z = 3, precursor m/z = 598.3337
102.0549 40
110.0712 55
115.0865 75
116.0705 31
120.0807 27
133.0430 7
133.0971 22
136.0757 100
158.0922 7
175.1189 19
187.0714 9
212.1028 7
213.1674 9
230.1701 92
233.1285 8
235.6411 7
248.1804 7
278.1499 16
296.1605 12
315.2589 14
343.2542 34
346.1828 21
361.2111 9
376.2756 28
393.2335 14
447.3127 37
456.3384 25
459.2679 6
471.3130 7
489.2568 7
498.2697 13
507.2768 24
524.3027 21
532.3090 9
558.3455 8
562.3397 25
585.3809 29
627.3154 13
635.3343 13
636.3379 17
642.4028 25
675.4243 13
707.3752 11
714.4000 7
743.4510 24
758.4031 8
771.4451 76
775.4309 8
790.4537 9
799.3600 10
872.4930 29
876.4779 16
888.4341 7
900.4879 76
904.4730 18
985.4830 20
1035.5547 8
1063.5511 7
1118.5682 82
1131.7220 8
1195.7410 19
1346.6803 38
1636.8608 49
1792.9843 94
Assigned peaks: 376.2756 y(1) +K(tmt), 447.3127 y(2) +A, 562.3397 y(3) +D, 675.4243 y(4) +I, 790.4537 y(5) +D, 393.2335 b(1) +(tmt)-Y, 775.4309 b(4) +RPE, 904.4730 b(5) +E, 1118.5682 b(7) +VD, 1346.6803 b(9) +ID, 872.4930 y(6)-NH3, 532.3090 b(2)-NH3, 758.4031 b(4)-NH3, 876.4779 a(5), 1792.9843 parent, 102.0549 immonium E, 136.0757 immonium Y, 230.1701 intact tag
Interpretation: (tmt)-YRPEEVDIDAK(tmt) (prob. 99%)
Mods: a TMT 6/10/11-plex tag on the N-terminus and a TMT 6/10/11-plex tag on K11
Elemental formula: C74[13C]8H131N17[15N]2O25
Precursor error: +1.1 ppm
Share of listed intensity explained: 42%
Bond coverage: 8 of 10
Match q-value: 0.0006
Source protein: Pleckstrin homology domain-containing family A member 5 (PLEKHA5, Q9HAU0)
Species: Homo sapiens
Precursor neutral mass: 1791.979 Da
Order not fixed by the main ion series: R2-E4

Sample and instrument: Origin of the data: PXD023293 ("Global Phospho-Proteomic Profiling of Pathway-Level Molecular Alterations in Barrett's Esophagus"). Organism: Homo sapiens. Experimental condition: material: esophageal biopsy; multiplexed: Barrett's esophagus, paired adjacent normal and non-Barrett's control biopsies. The protease here was trypsin. Acquisition instrument: Q Exactive HF-X. Where isotope peaks gave a fragment's charge, it was converted to its singly charged m/z.